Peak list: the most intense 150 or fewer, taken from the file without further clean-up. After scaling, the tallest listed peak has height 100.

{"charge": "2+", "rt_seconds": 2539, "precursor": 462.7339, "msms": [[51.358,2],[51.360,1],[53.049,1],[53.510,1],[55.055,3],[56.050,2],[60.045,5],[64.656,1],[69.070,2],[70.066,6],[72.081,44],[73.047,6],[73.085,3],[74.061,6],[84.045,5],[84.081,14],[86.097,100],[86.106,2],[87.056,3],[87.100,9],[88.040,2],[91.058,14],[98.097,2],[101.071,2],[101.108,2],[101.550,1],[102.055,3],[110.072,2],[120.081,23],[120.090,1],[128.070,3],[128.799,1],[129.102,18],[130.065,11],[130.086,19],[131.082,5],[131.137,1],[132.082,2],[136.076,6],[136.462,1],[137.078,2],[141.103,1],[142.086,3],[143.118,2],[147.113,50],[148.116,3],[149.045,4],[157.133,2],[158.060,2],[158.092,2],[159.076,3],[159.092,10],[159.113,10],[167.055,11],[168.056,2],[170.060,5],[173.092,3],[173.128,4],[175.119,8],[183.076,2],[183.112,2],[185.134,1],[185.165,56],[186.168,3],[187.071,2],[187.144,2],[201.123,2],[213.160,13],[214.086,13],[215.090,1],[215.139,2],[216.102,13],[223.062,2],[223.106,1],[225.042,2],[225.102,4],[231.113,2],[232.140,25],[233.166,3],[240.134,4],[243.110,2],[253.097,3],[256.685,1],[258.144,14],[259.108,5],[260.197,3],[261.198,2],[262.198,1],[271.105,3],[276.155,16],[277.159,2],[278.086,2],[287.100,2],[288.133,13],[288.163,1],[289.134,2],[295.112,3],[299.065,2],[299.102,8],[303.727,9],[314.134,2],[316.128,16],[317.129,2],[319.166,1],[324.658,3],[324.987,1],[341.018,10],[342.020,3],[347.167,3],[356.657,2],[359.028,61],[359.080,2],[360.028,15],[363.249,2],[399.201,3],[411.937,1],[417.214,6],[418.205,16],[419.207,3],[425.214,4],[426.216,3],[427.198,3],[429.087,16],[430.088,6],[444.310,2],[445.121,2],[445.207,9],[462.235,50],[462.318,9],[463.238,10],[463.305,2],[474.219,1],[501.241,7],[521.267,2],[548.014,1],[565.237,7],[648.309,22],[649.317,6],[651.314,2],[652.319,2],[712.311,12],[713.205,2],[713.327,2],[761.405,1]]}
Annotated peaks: immonium V (72.081), immonium V isotope (73.085), immonium L/I (86.097), immonium L/I isotope (87.100), immonium D (88.040), immonium F (120.081), y1-17 (158.092), y1 (175.119), a2 (185.165), a2 isotope (186.168), b2 (213.160), y2 (232.140), y6-64^2 (324.658), y3 (347.167), y6^2 (356.657), y4 (418.205), y4 isotope (419.207), y5-64 (501.241), y5 (565.237), y6-64 (648.309), y6-64 isotope (649.317), y6 (712.311)
Suggested sequence: VIFM[+15.9949]ADGR
Confidence: 0.99
Modified residues: oxidation on M4 | Molecular formula: C40H65N11O12S | Precursor mass error: -0.3 ppm | Matched intensity: 35% | Bonds covered: 6 of 7 | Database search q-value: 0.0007 | Measured neutral mass: 923.453 Da | Order taken from the database: V1-I2

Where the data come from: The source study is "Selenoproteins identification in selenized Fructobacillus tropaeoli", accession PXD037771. The sample was taken from Fructobacillus tropaeoli. The sample: strain: CRL 2034; material: cell-free extract; medium: MRSf; time: 24 h growth; extract: size-exclusion chromatography selenium peak fraction, trypsin digest. The digest was prepared with trypsin. Acquisition details: instrument Q Exactive HF, fragmentation HCD.